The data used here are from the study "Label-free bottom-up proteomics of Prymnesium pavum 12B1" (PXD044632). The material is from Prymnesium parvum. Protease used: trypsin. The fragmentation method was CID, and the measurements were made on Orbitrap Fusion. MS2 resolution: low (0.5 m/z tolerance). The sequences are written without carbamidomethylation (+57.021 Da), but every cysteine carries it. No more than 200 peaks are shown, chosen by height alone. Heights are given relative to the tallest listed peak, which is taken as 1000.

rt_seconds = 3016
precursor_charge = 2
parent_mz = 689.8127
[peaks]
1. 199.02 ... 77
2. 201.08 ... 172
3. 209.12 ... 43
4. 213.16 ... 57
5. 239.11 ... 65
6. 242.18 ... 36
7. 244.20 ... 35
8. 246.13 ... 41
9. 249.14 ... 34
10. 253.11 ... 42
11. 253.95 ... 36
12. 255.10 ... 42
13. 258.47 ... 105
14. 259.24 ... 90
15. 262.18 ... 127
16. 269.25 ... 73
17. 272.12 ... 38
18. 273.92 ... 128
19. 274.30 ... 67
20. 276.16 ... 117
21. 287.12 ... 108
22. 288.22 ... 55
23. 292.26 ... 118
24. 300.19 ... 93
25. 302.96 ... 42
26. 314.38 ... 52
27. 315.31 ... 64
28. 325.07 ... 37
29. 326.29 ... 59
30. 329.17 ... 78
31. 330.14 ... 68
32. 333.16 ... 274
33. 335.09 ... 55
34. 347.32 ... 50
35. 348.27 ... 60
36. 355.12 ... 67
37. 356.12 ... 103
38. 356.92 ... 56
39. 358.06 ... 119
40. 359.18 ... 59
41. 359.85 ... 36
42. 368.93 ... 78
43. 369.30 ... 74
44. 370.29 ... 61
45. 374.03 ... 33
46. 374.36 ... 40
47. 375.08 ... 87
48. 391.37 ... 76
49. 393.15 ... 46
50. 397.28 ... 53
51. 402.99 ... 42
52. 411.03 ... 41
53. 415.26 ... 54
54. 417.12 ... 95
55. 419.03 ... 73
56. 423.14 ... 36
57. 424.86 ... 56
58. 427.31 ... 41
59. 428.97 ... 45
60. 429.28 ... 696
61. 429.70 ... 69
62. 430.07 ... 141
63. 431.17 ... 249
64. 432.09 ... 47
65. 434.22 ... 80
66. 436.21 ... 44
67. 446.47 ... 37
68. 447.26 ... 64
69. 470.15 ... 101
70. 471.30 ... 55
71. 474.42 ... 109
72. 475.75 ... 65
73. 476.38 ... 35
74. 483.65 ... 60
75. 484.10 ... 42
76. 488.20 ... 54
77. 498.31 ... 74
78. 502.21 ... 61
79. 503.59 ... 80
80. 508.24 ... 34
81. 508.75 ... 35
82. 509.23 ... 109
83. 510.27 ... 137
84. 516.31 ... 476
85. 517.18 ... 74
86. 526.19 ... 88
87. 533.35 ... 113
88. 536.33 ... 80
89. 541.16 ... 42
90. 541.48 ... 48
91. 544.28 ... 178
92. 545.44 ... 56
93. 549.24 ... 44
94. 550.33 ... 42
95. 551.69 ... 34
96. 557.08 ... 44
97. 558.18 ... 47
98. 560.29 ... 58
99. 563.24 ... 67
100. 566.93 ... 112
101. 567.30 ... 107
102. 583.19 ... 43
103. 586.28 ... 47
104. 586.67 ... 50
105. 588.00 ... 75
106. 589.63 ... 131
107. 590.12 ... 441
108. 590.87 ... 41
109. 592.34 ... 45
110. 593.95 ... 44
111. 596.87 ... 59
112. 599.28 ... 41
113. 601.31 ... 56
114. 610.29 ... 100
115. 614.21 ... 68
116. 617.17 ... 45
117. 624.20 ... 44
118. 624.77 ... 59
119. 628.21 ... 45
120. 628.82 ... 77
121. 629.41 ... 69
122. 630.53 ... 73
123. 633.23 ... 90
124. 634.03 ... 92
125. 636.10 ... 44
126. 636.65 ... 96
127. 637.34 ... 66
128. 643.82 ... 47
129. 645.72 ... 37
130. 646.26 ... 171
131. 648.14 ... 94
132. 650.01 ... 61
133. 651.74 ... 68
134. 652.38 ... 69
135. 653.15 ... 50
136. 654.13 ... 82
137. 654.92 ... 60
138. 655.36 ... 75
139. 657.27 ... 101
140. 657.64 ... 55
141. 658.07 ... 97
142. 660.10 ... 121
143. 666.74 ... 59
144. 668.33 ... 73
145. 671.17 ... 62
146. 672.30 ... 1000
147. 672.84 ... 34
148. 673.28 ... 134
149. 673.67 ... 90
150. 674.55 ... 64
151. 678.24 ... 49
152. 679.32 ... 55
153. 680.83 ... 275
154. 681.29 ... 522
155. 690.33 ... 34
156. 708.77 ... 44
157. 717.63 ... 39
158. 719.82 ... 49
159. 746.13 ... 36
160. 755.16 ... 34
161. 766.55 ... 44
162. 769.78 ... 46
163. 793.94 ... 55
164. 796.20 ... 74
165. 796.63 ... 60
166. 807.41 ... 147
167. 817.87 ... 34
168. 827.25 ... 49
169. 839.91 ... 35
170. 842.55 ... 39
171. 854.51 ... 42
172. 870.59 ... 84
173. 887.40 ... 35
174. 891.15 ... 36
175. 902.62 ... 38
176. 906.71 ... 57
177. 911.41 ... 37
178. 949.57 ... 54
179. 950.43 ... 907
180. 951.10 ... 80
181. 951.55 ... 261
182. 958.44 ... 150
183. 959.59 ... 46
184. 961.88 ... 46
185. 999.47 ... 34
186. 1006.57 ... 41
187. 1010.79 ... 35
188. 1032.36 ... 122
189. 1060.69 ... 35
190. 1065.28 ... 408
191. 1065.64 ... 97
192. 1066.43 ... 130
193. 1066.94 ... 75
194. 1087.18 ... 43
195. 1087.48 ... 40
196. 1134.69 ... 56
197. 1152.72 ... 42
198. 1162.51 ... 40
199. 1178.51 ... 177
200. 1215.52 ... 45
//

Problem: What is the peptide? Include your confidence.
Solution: SILDPDQTSSCR (confidence 0.99)

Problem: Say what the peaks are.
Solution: 201.08 (b2), 335.09 (y2), 429.28 (b4), 498.31 (a5), 508.24 (b5-18), 509.23 (y4), 526.19 (b5), 533.35 (y9^2+), 590.12 (y10^2+), 610.29 (y5), 646.26 (y11^2+), 681.29 (p-18^2+), 950.43 (y8), 1065.28 (y9), 1178.51 (y10)

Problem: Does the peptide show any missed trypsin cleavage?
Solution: No, none.

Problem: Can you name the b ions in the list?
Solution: b2, b4 and b5.

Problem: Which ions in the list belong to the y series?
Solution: y2, y4, y5, y8, y9, y10 and y11.